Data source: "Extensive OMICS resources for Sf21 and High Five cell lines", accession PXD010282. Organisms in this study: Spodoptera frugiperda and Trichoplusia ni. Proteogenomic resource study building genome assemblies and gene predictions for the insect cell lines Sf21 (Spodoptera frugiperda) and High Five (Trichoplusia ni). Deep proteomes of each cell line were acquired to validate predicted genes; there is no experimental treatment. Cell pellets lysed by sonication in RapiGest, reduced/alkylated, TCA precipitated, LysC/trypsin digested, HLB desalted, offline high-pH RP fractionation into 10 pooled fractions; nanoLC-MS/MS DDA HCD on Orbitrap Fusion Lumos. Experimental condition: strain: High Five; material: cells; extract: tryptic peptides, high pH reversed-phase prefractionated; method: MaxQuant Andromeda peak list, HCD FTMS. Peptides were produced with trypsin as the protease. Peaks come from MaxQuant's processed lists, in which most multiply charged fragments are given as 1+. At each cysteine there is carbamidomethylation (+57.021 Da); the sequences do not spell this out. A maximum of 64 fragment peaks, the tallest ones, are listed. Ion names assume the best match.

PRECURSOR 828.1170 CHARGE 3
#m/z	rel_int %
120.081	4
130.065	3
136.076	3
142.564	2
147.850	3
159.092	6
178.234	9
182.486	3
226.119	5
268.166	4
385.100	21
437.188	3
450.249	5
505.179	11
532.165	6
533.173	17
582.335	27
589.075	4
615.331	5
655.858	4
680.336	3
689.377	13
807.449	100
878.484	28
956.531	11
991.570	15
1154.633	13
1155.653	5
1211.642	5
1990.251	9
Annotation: 136.076: Imm-Y, 159.092: Imm-W, 226.119: internal-QP, 268.166: internal-PGL, 450.249: b4, 582.335: y6, 615.331: b12++, 655.858: b13-H2O++, 689.377: b7, 807.449: y8, 878.484: y9, 956.531: b10, 991.570: y10, 1154.633: y11, 1211.642: b12-H2O
Rank 1: LAHQPAAPGLWSVYLAPQPAPAAR
Confidence: good, 90%
Molecular formula: C116H176N32O29; Calculated monoisotopic mass: 2481.3281 Da; Error: +0.4 ppm; Share of listed intensity explained: 71%; Bonds covered: 9 of 23; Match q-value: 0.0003; Taxon: Trichoplusia ni; Order not fixed by the main ion series: L1-Q4, P5-A7, P8-L10, W11-S12, P17-Q18, P19-R24